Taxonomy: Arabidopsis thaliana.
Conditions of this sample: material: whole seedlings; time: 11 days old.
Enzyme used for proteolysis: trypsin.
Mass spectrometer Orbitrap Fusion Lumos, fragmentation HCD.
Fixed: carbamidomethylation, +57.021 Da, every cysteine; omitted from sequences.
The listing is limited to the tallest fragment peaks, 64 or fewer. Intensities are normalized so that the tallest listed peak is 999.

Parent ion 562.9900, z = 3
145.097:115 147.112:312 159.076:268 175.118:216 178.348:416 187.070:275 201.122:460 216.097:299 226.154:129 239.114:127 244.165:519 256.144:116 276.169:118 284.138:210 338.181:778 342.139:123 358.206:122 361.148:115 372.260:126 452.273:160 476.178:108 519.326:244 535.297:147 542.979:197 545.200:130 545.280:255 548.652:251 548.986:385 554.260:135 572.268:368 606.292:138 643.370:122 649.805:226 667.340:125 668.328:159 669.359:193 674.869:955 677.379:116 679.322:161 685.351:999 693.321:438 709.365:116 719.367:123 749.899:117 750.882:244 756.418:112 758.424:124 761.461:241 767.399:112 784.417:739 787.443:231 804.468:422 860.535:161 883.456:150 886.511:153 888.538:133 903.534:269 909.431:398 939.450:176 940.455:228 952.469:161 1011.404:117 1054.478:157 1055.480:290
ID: KQEEGIVVNK(+43.01)FKPK
Confidence: 0.90
PTMs: carbamylation on K10
Error: +1.0 ppm
Intensity explained: 34%
Neutral mass: 1685.948 Da
Stretches of unproven order: K1-G5, N9-K10
Annotation: 685.351 (b6), 784.417 (b7), 244.165 (y2), 804.468 (y6), 572.268 (b5), 147.112 (y1), 903.534 (y7), 519.326 (y4), 787.443 (y6-NH3), 452.273 (y7++), 668.328 (b6-NH3), 886.511 (y7-NH3), 554.260 (b5-H2O), 226.154 (y2-H2O), 372.260 (y3), 667.340 (b6-H2O), 358.206 (a3), 756.418 (a7), 767.399 (b7-NH3)